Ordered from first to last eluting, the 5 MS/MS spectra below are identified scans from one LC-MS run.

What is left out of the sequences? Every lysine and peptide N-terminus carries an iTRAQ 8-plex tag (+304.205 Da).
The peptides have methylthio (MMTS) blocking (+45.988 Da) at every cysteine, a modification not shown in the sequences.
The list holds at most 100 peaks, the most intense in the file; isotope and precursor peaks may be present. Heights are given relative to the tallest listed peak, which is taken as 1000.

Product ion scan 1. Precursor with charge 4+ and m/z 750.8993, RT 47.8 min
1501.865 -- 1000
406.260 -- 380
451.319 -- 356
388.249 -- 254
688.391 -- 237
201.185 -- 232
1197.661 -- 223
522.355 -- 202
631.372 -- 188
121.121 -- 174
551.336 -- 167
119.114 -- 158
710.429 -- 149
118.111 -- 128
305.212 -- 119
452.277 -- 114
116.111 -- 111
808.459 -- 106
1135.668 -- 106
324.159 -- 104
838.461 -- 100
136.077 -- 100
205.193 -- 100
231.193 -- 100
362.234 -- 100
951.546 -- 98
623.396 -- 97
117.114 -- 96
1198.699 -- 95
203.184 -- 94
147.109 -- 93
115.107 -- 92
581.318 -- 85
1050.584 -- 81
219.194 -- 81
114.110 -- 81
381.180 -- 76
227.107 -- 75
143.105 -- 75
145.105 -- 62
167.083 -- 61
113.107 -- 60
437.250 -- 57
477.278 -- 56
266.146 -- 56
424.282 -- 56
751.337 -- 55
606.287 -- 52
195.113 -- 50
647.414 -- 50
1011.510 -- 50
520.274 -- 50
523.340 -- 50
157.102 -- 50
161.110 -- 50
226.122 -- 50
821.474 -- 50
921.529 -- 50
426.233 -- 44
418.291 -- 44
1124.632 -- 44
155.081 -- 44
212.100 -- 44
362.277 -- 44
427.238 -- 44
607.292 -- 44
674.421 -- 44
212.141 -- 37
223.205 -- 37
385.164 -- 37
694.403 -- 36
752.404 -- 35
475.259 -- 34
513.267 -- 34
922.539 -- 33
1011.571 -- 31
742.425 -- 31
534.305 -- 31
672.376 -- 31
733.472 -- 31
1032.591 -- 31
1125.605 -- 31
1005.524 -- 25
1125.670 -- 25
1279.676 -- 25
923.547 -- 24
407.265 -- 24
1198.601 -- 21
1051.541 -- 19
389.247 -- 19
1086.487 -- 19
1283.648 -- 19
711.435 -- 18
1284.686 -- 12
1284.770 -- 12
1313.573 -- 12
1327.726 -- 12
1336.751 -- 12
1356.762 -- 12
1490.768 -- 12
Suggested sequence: TPQGPPEIYSDTQFPSLQSTAK
Assignment confidence: 0.90
Peak labels: 406.260 b1 | 451.319 y1 | 688.391 b4 | 522.355 y2 | 631.372 b3 | 121.121 reporter ion | 119.114 reporter ion | 710.429 y4 | 118.111 reporter ion | 305.212 intact tag | 116.111 reporter ion | 1135.668 y8 | 136.077 imm. Y | 623.396 y3 | 117.114 reporter ion | 115.107 reporter ion | 114.110 reporter ion | 113.107 reporter ion | 606.287 PQGPPE internal | 821.474 y5-17 | 426.233 PSLQ internal | 1124.632 b8 | 513.267 PSLQS internal | 407.265 b1 iso1 | 1051.541 y16-17^2+ | 711.435 y4 iso1

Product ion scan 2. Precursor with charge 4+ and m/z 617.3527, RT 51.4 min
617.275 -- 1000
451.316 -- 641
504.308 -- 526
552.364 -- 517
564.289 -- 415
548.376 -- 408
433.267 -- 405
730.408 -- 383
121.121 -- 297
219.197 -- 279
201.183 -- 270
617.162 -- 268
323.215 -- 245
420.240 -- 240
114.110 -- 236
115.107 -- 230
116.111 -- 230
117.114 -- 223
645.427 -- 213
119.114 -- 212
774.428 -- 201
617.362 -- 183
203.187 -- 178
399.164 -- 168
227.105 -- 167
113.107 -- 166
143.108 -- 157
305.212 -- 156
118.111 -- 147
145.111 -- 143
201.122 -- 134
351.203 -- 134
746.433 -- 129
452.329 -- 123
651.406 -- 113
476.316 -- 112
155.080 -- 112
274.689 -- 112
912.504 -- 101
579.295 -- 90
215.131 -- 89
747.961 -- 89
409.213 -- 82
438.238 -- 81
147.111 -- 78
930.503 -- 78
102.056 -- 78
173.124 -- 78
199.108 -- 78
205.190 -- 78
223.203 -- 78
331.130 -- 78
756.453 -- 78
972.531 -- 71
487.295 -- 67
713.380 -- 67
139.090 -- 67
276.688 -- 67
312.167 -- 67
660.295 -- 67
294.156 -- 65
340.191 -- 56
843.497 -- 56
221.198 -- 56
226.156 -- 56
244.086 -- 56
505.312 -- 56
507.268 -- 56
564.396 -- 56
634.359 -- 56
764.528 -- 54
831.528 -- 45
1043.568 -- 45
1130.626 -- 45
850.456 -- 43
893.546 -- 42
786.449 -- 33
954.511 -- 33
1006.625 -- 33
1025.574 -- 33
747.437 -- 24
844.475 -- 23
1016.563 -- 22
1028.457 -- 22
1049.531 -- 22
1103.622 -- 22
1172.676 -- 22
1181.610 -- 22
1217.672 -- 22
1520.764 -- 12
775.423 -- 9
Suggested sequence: QAPELSLSSQDLELVTK
Assignment confidence: 0.99
Peak labels: 451.316 y1 | 504.308 b2 | 552.364 y2 | 433.267 b1 | 730.408 b4 | 121.121 reporter ion | 114.110 reporter ion | 115.107 reporter ion | 116.111 reporter ion | 117.114 reporter ion | 119.114 reporter ion | 113.107 reporter ion | 305.212 intact tag | 118.111 reporter ion | 476.316 a2 | 912.504 b6-18 | 930.503 b6 | 102.056 imm. E | 713.380 b4-17 | 276.688 y2^2+ | 843.497 b5 | 505.312 b2 iso1 | 764.528 y4 | 1130.626 b8 | 893.546 y5 | 1006.625 y6 | 1025.574 b7-18 | 1217.672 b9

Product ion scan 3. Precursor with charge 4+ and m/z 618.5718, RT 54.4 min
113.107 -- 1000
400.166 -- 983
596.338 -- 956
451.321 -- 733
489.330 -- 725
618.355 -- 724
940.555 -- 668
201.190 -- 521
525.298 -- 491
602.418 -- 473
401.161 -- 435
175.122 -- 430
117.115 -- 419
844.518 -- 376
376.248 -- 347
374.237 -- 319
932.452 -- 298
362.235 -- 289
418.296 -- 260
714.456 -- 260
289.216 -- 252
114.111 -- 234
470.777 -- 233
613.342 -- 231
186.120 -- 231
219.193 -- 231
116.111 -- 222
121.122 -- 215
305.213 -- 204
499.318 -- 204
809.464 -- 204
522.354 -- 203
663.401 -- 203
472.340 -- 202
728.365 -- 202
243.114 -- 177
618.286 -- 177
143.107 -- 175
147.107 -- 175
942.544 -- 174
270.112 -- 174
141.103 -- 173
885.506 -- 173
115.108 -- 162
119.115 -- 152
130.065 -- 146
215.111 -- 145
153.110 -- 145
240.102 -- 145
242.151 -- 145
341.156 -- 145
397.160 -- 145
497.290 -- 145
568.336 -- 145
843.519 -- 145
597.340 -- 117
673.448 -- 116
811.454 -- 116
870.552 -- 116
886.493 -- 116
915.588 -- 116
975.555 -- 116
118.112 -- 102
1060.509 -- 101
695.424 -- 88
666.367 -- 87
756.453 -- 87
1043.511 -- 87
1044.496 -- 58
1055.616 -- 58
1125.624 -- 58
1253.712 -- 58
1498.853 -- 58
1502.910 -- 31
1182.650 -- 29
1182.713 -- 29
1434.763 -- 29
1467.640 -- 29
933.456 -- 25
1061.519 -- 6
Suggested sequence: GYAVNVFDIQQGFDNPQVR
Assignment confidence: 0.90
Peak labels: 113.107 reporter ion | 596.338 b3 | 525.298 b2 | 175.122 y1 | 117.115 reporter ion | 932.452 y8 | 362.235 b1 | 114.111 reporter ion | 613.342 y5 | 116.111 reporter ion | 121.122 reporter ion | 305.213 intact tag | 728.365 y6 | 115.108 reporter ion | 119.115 reporter ion | 568.336 a3 | 597.340 b3 iso1 | 118.112 reporter ion | 1060.509 y9 | 1043.511 y9-17 | 933.456 y8 iso1 | 1061.519 y9 iso1

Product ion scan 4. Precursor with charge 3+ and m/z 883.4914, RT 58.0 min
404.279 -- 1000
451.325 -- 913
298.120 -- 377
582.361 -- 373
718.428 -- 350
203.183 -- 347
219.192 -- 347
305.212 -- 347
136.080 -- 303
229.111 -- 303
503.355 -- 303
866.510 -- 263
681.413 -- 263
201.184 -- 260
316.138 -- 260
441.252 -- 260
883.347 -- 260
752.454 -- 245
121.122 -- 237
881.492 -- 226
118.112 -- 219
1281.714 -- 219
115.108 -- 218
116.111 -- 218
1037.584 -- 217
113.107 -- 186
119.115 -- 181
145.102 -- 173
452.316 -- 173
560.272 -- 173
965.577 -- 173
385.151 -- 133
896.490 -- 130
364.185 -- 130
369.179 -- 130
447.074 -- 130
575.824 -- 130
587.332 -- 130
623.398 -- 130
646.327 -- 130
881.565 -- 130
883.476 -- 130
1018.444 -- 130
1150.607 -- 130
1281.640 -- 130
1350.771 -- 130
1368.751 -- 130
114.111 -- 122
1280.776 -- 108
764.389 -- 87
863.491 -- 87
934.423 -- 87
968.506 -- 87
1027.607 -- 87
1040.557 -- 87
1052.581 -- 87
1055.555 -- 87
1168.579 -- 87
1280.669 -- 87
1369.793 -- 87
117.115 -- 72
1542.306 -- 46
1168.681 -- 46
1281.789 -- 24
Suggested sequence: VVSQYSSLLSPMSVNAVMK
Assignment confidence: 0.99
Peak labels: 404.279 b1 | 451.325 y1 | 582.361 y2 | 718.428 b4 | 305.212 intact tag | 503.355 b2 | 866.510 y5 | 681.413 y3 | 752.454 y4 | 121.122 reporter ion | 881.492 b5 | 118.112 reporter ion | 1281.714 b9 | 115.108 reporter ion | 116.111 reporter ion | 113.107 reporter ion | 119.115 reporter ion | 965.577 y6 | 1350.771 b10-18 | 1368.751 b10 | 114.111 reporter ion | 863.491 b5-18 | 1052.581 y7 | 1055.555 b7 | 1280.669 y9 | 117.115 reporter ion

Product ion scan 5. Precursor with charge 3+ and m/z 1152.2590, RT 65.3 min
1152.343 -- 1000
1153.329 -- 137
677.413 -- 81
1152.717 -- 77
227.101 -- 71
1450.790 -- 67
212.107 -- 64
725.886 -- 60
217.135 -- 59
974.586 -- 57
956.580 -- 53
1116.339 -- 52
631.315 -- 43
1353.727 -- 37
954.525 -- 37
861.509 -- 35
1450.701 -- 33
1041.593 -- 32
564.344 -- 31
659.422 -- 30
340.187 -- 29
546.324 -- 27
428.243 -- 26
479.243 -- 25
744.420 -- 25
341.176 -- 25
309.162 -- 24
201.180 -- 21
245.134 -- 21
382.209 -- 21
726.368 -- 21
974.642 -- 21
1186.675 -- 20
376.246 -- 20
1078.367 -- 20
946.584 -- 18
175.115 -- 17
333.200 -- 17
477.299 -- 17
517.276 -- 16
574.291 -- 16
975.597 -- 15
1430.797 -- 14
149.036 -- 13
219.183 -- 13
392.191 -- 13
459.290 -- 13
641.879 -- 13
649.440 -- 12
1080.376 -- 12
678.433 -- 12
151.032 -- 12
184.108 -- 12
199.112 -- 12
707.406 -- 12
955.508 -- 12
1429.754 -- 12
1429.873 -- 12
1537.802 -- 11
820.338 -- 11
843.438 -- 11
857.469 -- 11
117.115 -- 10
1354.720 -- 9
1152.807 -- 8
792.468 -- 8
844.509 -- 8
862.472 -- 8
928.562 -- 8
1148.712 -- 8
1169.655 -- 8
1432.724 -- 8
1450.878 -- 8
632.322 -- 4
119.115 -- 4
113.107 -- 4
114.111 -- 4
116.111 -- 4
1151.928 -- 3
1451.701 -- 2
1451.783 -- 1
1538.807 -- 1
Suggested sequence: ATSLPSIPNPFPELCSPPSQSPILGGPSSAR
Assignment confidence: 0.90
Peak labels: 677.413 b4 | 1450.790 y15 | 725.886 y15^2+ | 974.586 b7 | 956.580 b7-18 | 631.315 y7 | 1353.727 y14 | 954.525 y10 | 861.509 b6 | 340.187 PEL internal | 546.324 b3-18 | 376.246 b1 | 946.584 a7 | 175.115 y1 | 477.299 b2 | 517.276 y5 | 574.291 y6 | 975.597 b7 iso1 | 459.290 b2-18 | 1537.802 y16 | 857.469 y9 | 117.115 reporter ion | 1354.720 y14 iso1 | 632.322 y7 iso1 | 119.115 reporter ion | 113.107 reporter ion | 114.111 reporter ion | 116.111 reporter ion | 1451.783 y15 iso1 | 1538.807 y16 iso1

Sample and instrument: Species sampled: Homo sapiens. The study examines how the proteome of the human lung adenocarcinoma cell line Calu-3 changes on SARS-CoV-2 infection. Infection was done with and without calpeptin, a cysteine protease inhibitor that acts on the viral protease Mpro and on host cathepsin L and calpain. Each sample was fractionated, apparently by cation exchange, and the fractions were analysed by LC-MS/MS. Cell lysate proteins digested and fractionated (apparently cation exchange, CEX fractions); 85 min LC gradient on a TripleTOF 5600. Sample conditions: strain: Calu-3; material: cells. Protein digestion was performed with trypsin. Measurements were performed with TripleTOF 5600 as the instrument.